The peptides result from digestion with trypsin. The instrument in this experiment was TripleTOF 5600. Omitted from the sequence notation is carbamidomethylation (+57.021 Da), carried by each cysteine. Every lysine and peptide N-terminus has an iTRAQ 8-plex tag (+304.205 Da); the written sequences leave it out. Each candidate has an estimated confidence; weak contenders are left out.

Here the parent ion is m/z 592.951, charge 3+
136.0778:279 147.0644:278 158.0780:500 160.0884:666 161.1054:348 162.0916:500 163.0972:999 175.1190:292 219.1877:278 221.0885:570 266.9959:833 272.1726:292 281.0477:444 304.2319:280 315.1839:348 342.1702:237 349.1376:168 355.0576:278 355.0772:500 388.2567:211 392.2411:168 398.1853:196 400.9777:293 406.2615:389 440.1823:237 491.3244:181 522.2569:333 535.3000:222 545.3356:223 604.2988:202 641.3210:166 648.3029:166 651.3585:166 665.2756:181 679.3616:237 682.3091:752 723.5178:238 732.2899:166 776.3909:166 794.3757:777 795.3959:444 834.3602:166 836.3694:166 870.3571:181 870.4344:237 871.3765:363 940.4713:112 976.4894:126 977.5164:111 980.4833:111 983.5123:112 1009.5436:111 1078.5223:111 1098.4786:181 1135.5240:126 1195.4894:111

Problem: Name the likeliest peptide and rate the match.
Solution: TESGDISTCYSPR
Probability correct: 99%

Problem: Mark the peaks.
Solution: 136.08 Y immonium, 175.12 y1, 272.17 y2, 406.26 b1, 522.26 y4, 535.30 b2, 651.36 a4, 665.28 y5-NH3, 679.36 b4, 682.31 y5, 794.38 b5, 976.49 b7-H2O, 1098.48 y9

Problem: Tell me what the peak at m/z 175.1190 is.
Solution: The annotation at m/z 175.1190 is y1, which stands for the last residue (R), charge 1+.

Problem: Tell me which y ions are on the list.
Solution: y1, y2, y4, y5 and y9.

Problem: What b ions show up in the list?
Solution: b1, b2, b4 and b5.

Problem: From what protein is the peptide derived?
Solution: Rho guanine nucleotide exchange factor 12 (ARHGEF12, M3X136), residues 1317 to 1329.